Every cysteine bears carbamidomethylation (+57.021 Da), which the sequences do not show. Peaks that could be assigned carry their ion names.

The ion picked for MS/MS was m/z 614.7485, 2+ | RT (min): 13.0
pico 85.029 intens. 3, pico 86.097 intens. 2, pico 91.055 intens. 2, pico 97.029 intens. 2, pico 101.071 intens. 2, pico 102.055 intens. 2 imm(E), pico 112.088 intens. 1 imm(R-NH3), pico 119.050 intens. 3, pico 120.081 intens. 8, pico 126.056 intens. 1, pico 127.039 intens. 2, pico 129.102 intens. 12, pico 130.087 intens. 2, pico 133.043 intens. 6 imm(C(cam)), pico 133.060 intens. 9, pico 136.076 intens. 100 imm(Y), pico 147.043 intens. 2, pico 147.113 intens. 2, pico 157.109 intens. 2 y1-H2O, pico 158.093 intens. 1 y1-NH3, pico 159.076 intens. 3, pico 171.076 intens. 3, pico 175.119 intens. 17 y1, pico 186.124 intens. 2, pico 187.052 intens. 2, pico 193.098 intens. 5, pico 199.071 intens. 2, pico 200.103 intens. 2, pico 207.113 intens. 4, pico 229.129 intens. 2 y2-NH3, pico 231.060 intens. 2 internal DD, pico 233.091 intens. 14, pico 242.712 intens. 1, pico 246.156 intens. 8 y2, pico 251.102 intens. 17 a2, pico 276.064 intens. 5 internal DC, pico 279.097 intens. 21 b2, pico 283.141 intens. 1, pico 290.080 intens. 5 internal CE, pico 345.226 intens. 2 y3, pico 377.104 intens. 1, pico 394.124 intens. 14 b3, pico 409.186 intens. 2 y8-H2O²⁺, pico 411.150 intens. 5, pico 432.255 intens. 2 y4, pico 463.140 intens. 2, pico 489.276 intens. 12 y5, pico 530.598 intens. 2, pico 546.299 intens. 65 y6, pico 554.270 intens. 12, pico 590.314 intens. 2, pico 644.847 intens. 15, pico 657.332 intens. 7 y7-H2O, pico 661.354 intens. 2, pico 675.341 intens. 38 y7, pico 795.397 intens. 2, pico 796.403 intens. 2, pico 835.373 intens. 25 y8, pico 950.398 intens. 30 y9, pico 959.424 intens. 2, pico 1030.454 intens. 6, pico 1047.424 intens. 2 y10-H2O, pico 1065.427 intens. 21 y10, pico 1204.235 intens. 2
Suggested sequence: YDDCEGGSVAR (prob. 0.99)
Mods: only the fixed ones | Molecular formula: C48H73N15O21S | Calculated monoisotopic mass: 1227.4826 Da | Precursor mass error: -0.1 ppm | Backbone bonds with an ion: 10 of 10 | Protein: Cubilin (CUBN, O60494) | Taxon: Homo sapiens | Neutral mass: 1227.482 Da

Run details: Sample from Homo sapiens. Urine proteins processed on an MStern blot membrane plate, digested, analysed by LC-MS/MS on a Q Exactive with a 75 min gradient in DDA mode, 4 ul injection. Conditions of this sample: material: urine; method: MStern blot, Q Exactive, 75 min gradient, DDA. Enzyme: trypsin. Spectra were acquired by HCD fragmentation.